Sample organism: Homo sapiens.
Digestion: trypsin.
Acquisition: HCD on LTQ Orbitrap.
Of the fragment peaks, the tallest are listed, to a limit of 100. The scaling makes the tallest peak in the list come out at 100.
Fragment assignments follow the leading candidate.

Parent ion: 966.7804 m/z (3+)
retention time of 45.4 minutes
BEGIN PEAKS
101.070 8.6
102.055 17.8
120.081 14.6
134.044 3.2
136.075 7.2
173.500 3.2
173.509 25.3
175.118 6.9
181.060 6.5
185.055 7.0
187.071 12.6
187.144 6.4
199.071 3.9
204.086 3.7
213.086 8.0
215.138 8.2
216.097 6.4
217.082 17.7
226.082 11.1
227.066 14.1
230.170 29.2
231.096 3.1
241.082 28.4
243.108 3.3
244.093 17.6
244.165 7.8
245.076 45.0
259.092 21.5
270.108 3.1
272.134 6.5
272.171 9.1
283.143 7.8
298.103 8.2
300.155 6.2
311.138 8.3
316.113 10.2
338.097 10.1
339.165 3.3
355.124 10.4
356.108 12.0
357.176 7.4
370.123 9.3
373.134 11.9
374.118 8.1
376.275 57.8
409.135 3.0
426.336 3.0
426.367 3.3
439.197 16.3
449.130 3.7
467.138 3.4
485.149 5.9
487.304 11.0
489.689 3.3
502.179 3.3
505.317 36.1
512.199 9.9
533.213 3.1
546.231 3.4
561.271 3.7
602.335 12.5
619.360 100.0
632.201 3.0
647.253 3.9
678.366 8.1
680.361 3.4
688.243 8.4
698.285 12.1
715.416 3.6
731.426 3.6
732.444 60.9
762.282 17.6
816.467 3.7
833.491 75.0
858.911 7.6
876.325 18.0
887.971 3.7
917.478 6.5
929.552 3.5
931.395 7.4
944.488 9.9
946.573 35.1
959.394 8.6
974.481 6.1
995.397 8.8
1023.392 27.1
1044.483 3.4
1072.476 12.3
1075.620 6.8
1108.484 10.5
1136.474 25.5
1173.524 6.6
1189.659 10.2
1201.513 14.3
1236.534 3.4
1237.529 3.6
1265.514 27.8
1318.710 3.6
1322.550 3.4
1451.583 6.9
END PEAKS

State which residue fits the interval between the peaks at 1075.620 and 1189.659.
Here the gap is 114.039, a match for asparagine (N) with its residue mass of 114.043.

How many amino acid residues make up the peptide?
22 amino acid residues.

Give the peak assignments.
619.360	y(3)+
833.491	y(5)+
732.444	y(4)+
376.275	y(1)+
505.317	y(2)+
946.573	y(6)+
230.170	intact tag
241.082	int EE-H2O
1265.514	b(10)+
1023.392	b(8)+
1136.474	b(9)+
259.092	int EE
876.325	b(7)+
102.055	imm(E)
244.093	int EN
762.282	b(6)+
120.081	imm(F)
1201.513	b(10)-CH4SO+
187.071	int EG
602.335	y(3)-NH3+
1072.476	b(9)-CH4SO+
698.285	b(6)-CH4SO+
373.134	b(6)-NH3++
226.082	int EN-H2O
487.304	y(2)-H2O+
1108.484	a(9)+
1189.659	y(8)+
316.113	int EGE
512.199	b(8)++
995.397	a(8)+
959.394	b(8)-CH4SO+
298.103	int EGE-H2O
215.138	int LT
357.176	int NEL
1451.583	b(12)+
1075.620	y(7)+
272.134	b(2)+
216.097	int EN-CO
187.144	int LT-CO
300.155	int LEG
647.253	b(5)+
816.467	y(5)-NH3+
1237.529	a(10)+
1318.710	y(9)+
715.416	y(4)-NH3+
929.552	y(6)-NH3+
1322.550	b(11)+
339.165	int NEL-H2O
502.179	int EEEN
533.213	b(4)+
231.096	int EE-CO

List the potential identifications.
1. RDNM[+15.9949]NDNFLEGEEENELTLNEK[+229.1629] - confident, 99%

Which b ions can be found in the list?
b2, b4, b5, b6, b7, b8, b9, b10, b11 and b12.

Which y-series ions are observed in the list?
y1, y2, y3, y4, y5, y6, y7, y8 and y9.